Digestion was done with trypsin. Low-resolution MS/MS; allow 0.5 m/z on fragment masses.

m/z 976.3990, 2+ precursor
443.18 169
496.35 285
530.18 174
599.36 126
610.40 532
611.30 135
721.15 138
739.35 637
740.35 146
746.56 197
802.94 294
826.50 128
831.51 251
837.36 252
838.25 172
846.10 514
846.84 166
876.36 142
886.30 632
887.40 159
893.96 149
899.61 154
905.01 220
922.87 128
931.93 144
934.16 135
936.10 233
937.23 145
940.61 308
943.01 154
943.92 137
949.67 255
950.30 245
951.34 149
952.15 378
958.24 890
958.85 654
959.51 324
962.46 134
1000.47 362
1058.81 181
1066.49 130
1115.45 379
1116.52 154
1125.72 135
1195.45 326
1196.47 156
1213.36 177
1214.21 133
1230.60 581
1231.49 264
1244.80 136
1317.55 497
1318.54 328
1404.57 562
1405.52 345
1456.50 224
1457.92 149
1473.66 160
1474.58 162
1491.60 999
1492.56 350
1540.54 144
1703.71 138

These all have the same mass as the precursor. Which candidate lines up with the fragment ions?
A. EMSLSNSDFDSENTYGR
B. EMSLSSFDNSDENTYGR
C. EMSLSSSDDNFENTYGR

C, which is EMSLSSSDDNFENTYGR. Count of matched b and y ions: 11 for A, 11 for B and 18 for C.

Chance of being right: 99%
Peaks accounted for: 496.35 y4; 610.40 y5; 739.35 y6; 886.30 y7; 1000.47 y8; 1115.45 y9; 1230.60 y10; 1317.55 y11; 1404.57 y12; 1491.60 y13; 746.56 y13++; 802.94 y14++; 846.84 y15++; 837.36 b8; 1066.49 b10; 1456.50 b13; 1474.58 y13-NH3; 443.18 b4-H2O; 530.18 b5-H2O; 1195.45 b11-H2O; 1540.54 b14-NH3; 1703.71 b15-NH3; 611.30 y5 M+1; 740.35 y6 M+1; 838.25 b8 M+1; 887.40 y7 M+1; 1116.52 y9 M+1; 1231.49 y10 M+1; 1318.54 y11 M+1; 1405.52 y12 M+1; 1492.56 y13 M+1